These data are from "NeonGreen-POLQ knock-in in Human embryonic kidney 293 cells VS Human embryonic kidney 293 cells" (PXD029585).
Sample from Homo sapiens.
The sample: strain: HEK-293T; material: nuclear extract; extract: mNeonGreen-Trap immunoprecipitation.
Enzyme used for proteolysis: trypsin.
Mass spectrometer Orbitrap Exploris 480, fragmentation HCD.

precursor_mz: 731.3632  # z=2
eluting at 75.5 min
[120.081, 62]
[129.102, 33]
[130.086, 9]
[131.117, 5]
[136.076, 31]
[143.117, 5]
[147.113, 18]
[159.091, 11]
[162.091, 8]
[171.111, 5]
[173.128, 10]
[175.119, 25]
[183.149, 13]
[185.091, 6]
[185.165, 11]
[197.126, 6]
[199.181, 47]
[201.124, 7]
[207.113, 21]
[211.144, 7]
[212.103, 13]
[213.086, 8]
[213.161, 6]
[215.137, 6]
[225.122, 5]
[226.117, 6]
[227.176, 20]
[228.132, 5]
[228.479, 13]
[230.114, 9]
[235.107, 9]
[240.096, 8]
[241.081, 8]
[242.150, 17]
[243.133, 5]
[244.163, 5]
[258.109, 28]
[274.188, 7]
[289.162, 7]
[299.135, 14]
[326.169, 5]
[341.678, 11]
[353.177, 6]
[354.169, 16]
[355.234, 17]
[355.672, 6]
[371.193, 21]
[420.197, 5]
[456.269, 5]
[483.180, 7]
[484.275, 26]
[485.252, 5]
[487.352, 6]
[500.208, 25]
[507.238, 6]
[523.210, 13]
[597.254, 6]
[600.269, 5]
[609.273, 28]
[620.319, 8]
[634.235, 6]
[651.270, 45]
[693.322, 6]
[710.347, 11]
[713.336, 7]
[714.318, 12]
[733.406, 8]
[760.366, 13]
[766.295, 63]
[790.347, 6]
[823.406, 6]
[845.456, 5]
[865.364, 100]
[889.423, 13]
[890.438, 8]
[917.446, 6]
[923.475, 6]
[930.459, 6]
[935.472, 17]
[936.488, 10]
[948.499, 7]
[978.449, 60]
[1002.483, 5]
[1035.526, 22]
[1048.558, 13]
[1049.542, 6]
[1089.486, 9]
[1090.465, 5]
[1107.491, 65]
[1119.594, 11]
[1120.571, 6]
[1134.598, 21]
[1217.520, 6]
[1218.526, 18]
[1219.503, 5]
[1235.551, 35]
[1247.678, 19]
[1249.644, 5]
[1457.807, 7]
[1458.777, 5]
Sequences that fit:
- LLQEIVDQCMNR (prob. 99%)
Formula: C60H104N18O20S2
Precursor mass error: +0.2 ppm
Intensity explained: 48%
Cleavages seen: 9 of 11
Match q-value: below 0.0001
Protein match: Serine palmitoyltransferase 1 (SPTLC1, O15269)
Organism: Homo sapiens
Observed mass: 1460.712 Da
Stretches of unproven order: C9-M10
Peak labels:
175.12 y1
185.17 IV-CO internal
199.18 a2
213.16 IV internal
215.14 EI-CO internal
225.12 EI-H2O internal
227.18 b2
230.11 QE-CO internal
240.10 QE-H2O internal
242.15 LQ internal
243.13 EI internal
258.11 QE internal
289.16 y2
355.23 b3
371.19 LQE internal
484.28 b4
523.21 y4
609.27 y10-H2O++
651.27 y5
766.30 y6
865.36 y7
978.45 y8
1089.49 y9-H2O
1090.47 y9-NH3
1107.49 y9
1218.53 y10-NH3
1235.55 y10